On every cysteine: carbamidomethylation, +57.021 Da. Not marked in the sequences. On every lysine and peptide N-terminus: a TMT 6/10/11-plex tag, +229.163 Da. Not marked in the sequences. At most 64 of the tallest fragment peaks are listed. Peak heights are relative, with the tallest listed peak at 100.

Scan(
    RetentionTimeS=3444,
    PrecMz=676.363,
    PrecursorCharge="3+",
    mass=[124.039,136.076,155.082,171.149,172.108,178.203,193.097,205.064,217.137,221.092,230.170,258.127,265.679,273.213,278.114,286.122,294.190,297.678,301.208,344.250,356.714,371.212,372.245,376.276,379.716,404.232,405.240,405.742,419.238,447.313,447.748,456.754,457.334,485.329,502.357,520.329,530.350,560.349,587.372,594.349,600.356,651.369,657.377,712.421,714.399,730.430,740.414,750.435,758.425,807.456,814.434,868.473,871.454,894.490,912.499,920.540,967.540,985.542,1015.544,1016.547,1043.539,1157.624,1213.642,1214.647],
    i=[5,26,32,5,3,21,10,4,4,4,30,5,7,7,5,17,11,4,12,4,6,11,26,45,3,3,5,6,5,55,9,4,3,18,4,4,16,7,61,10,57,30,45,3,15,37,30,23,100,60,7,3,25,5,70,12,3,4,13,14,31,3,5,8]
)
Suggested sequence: AALDGTPGMIGYGM[Oxidation]AK (99%)
Modifications: oxidation on M14; Chemical formula: C83[13C]8H149N19[15N]2O26S2; Bonds covered: 14 of 15; Protein: Dihydropteridine reductase (Qdpr, Q8BVI4); Position in protein: 136-151; Order not fixed by the main ion series: P7-G8
Fragment ions:
136.076 → immonium Y
155.082 → int(PG)
193.097 → int(GY-CO)
205.064 → int(GM[Oxidation])
221.092 → int(GY)
230.170 → cleaved tag
265.679 → y3-CH4SO++
273.213 → a1
278.114 → int(GYG)
286.122 → int(PGM)
297.678 → y3++
301.208 → b1
344.250 → a2
372.245 → b2
376.276 → y1
447.313 → y2
457.334 → a3
485.329 → b3
530.350 → y3-CH4SO
587.372 → y4-CH4SO
594.349 → y3
600.356 → b4
651.369 → y4
657.377 → b5
730.430 → a6
740.414 → b6-H2O
750.435 → y5-CH4SO
758.425 → b6
807.456 → y6-CH4SO
814.434 → y5
871.454 → y6
894.490 → b8-H2O
912.499 → b8
920.540 → y7-CH4SO
1015.544 → a9
1016.547 → a9 M+1
1043.539 → b9
1213.642 → b11

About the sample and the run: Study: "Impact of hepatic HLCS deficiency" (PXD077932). This one is from Mus musculus. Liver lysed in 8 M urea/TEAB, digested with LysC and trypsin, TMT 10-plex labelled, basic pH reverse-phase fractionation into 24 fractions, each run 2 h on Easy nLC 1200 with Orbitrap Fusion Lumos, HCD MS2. Sample conditions: run type: fraction series; material: liver; genotype: Hlcs floxed; time: 24 h fasted; tmt mix: eGFP-injected control and iCre-injected Hlcs liver knockout; fraction: 6. Digestion of the proteins employed trypsin. Instrument: Orbitrap Fusion Lumos, HCD.